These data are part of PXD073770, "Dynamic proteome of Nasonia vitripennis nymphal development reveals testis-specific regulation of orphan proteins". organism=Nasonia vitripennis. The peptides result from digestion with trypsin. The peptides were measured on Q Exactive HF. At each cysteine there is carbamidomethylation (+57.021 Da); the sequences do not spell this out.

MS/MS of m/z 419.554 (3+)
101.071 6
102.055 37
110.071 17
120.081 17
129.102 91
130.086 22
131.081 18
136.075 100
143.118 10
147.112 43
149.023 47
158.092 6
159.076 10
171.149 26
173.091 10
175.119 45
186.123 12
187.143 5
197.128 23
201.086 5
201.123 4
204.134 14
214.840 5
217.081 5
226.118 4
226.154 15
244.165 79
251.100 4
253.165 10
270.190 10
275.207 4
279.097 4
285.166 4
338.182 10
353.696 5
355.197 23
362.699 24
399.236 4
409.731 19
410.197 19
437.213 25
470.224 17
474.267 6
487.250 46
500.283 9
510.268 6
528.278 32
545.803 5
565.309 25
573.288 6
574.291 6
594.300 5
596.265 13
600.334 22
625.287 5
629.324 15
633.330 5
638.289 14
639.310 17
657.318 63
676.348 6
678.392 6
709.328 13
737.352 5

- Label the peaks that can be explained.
  102.055 → imm E
129.102 → y1-H2O+
130.086 → y1-NH3+
147.112 → y1+
226.154 → y2-H2O+
244.165 → y2+
253.165 → b2-NH3+
270.190 → b2+
355.197 → y3-H2O+
399.236 → b3+
470.224 → y4-NH3+
487.250 → y4+
500.283 → a4+
510.268 → b4-H2O+
528.278 → b4+
600.334 → y5+
629.324 → a5+
639.310 → b5-H2O+
657.318 → b5+

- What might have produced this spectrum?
  LREEELNEPK
Est. probability: 0.99

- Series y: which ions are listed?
  y1, y2, y4 and y5.